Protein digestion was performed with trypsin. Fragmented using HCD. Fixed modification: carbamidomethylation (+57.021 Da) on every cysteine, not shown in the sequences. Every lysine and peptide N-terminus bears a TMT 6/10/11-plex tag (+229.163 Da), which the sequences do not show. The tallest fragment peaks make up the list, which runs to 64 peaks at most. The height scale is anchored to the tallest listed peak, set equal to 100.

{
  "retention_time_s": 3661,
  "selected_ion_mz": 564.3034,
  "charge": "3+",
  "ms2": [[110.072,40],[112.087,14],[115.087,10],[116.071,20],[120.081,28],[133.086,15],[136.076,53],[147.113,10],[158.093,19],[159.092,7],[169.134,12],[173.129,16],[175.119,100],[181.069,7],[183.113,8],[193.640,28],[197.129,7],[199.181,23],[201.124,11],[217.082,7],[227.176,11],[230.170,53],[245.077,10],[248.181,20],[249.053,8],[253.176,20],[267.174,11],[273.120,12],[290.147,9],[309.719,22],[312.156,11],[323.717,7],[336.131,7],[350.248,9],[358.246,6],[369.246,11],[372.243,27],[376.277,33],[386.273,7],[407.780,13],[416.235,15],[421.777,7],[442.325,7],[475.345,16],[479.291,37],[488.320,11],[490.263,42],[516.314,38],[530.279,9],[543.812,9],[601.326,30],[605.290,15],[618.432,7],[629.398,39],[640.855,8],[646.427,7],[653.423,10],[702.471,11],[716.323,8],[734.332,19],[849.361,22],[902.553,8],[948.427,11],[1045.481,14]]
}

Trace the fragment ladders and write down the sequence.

For precursor m/z 564.3034 and charge 3+: neutral mass 1689.888 Da.

y ladder (C-terminus first), start = water + proton (19.018):
y1 175.119: +156.101 = R
y2 290.147: +115.028 = D
y4 490.263: +200.116 = a gap that may be L/I + S, or T + V (this step gives no order)
y5 605.290: +115.027 = D
y6 734.332: +129.042 = E
y7 849.361: +115.029 = D
y8 948.427: +99.066 = V
y9 1045.481: +97.054 = P
Step from the last y ion to MH+: 645.41 = an unread stretch

The b series is read from the N-terminus and starts from a proton (1.007):
b1 386.273: +385.266 = R with the terminal +229.16
b3 646.427: +260.154 = a gap that may be F + L/I (this step gives no order)

So far the sequence reads R(260.154 Da)PVDED(200.116 Da)DR, with masses in place of the unread parts.

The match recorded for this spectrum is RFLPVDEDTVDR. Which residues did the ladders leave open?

FL weighs 260.152, for the gap of 260.154.
TV weighs 200.116, for the gap of 200.116.
The whole peptide comes to 1689.889 Da, against 1689.888 measured.

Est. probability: 99%
Annotated peaks:
112.087 immonium R-NH3
120.081 immonium F
158.093 y1-NH3
169.134 internal PV-CO
173.129 internal TV-CO
175.119 y1
183.113 internal TV-H2O
193.640 b1++
197.129 internal PV
201.124 internal TV
217.082 internal DT
230.170 tag ion
245.077 internal DE
267.174 b2++
273.120 y2-NH3
290.147 y2
312.156 internal PVD
323.717 b3++
372.243 b4++
386.273 b1
421.777 b5++
479.291 b6++
490.263 y4
516.314 b2-NH3
543.812 b7++
601.326 b8++
605.290 y5
618.432 a3
629.398 b3-NH3
646.427 b3
716.323 y6-H2O
734.332 y6
849.361 y7
948.427 y8
1045.481 y9